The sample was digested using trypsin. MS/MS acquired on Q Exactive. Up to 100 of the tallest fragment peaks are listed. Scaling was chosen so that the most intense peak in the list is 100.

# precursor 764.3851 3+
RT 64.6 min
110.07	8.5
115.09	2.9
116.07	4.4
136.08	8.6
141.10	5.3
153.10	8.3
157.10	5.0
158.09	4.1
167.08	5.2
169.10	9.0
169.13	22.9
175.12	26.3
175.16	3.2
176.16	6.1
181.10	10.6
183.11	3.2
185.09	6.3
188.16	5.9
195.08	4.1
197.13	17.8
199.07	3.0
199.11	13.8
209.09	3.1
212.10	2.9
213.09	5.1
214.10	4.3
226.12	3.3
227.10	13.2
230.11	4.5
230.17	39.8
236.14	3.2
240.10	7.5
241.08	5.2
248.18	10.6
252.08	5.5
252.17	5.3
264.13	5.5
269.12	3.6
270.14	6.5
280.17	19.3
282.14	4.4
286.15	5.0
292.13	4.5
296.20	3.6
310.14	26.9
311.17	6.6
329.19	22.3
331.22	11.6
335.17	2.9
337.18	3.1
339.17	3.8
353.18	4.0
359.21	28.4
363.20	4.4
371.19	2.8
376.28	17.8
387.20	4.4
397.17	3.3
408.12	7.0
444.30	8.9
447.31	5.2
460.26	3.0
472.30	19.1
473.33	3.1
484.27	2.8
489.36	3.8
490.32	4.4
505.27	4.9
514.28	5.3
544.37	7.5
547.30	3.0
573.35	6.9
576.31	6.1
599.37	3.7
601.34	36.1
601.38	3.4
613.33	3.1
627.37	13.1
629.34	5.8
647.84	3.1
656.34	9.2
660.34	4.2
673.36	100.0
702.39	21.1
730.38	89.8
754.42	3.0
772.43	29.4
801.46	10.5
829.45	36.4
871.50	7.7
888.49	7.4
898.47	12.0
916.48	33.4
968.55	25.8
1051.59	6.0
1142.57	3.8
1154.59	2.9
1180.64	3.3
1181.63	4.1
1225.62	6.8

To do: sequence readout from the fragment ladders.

Precursor: m/z 764.3851; charge: 3+; neutral mass: 2290.133 Da.

y ions in order from the C-terminus, measured from water plus a proton (19.018):
y1 175.12: +156.10 = R
y ion 505.27: +330.15 = an open gap
y ion 576.31: +71.04 = A
y ion 673.36: +97.05 = P
y ion 772.43: +99.07 = V
y ion 871.50: +99.07 = V
y ion 968.55: +97.05 = P
The gap from the last y ion to the whole peptide (MH+) is 1322.59, which corresponds to an open gap

From the N-terminus, the b series, with one proton (1.007) as its origin:
b1 359.21: +358.20 = E with the terminal +229.16
b2 472.30: +113.09 = L/I
b3 601.34: +129.04 = E
b4 730.38: +129.04 = E
b5 829.45: +99.07 = V
b6 916.48: +87.03 = S
b8 1142.57: +226.09 = a mass that would fit E + P

Given the precursor mass, the b ion at 1142.57 and the y ion at 968.55 break bonds that are 181.03 apart: T(+79.97)

Together the steps give [+229.1629]-ELEEVS[gap 226.09]T[+79.9663]PVVPA[gap 330.15]R, with each open stretch written as its mass. Leu and Ile weigh the same, so both are written L.

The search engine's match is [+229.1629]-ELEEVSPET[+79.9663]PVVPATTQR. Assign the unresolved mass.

226.09: PE, 226.095 by calculation
330.15: TTQ, 330.154 by calculation
Peptide mass: 2290.130 Da (calculated).

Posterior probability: 99%
Annotation:
* 673.36 = y_6
* 730.38 = b_4
* 230.17 = cleaved tag
* 829.45 = b_5
* 601.34 = b_3
* 916.48 = b_6
* 772.43 = y_7
* 359.21 = b_1
* 175.12 = y_1
* 968.55 = y_9
* 169.13 = int(PV-CO)
* 702.39 = a_4
* 472.30 = b_2
* 197.13 = int(PV)
* 199.11 = int(PE-CO)
* 227.10 = int(PE)
* 898.47 = b_6-H2O
* 331.22 = a_1
* 801.46 = a_5
* 656.34 = y_6-NH3
* 169.10 = int(PA)
* 444.30 = a_2
* 871.50 = y_8
* 888.49 = a_6
* 408.12 = int(PET[+79.9663])
* 573.35 = a_3
* 1225.62 = b_9-H3PO4
* 270.14 = int(PAT)
* 185.09 = int(SP)
* 576.31 = y_5
* 1051.59 = y_10-H3PO4
* 141.10 = int(PA-CO)
* 167.08 = int(SP-H2O)
* 157.10 = int(SP-CO)
* 286.15 = y_2-NH3
* 505.27 = y_4
* 230.11 = int(TQ)
* 387.20 = y_3-NH3
* 1181.63 = y_11-H3PO4 iso1
* 158.09 = y_1-NH3
* 1142.57 = b_8
* 296.20 = int(PVV)
* 1180.64 = y_11-H3PO4
* 209.09 = int(PE-H2O)
* 337.18 = y_6++
* 754.42 = y_7-H2O
* 212.10 = int(TQ-H2O)
* 371.19 = int(PATT)